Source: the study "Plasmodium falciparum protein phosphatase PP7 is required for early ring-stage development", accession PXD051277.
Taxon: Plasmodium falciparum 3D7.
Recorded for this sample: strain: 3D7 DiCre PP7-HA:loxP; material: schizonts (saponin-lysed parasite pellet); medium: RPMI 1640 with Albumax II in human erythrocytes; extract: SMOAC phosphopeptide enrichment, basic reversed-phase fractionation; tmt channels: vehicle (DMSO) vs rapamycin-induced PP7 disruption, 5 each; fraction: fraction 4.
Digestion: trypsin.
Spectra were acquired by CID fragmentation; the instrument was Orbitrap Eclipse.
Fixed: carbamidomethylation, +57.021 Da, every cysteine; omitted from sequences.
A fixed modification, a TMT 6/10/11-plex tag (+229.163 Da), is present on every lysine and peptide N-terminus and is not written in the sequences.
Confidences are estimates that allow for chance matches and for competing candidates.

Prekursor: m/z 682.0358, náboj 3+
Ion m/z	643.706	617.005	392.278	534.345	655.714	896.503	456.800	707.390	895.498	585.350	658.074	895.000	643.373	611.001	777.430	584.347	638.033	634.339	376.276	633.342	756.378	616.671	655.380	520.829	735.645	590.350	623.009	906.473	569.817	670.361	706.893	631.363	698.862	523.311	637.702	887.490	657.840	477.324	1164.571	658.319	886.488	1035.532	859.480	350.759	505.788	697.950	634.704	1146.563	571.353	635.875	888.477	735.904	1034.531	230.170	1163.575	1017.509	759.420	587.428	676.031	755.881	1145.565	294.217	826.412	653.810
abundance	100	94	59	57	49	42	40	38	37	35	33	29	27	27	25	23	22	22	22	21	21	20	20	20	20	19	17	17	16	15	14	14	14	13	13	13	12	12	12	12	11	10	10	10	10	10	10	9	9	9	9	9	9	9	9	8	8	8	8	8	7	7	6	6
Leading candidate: KLT[+79.9663]EQEENGTK
Probability correct: 99%
Chemical formula: C76[13C]12H150N18[15N]3O31P
Theoretical neutral mass: 2043.0858 Da
Precursor error: -0.1 ppm
Share of listed intensity explained: 38%
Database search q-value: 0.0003
Precursor neutral mass: 2043.086 Da
Order taken from the database: none
What each peak is: 230.17 is intact tag, 294.22 is b1(2+), 350.76 is b2(2+), 376.28 is y1, 392.28 is b3-98(2+), 456.80 is b4-98(2+), 477.32 is y2, 505.79 is b4(2+), 520.83 is b5-98(2+), 534.35 is y3, 569.82 is b5(2+), 585.35 is b6-98(2+), 587.43 is b1, 631.36 is y4-17, 634.34 is b6(2+), 676.03 is precursor-18(3+), 698.86 is b7(2+), 706.89 is b8-98(2+), 755.88 is b8(2+), 759.42 is y5-18, 777.43 is y5, 906.47 is y6, 1017.51 is y7-17, 1034.53 is y7, 1035.53 is y7 13C, 1145.57 is y8-18, 1146.56 is y8-18 13C, 1163.58 is y8, 1164.57 is y8 13C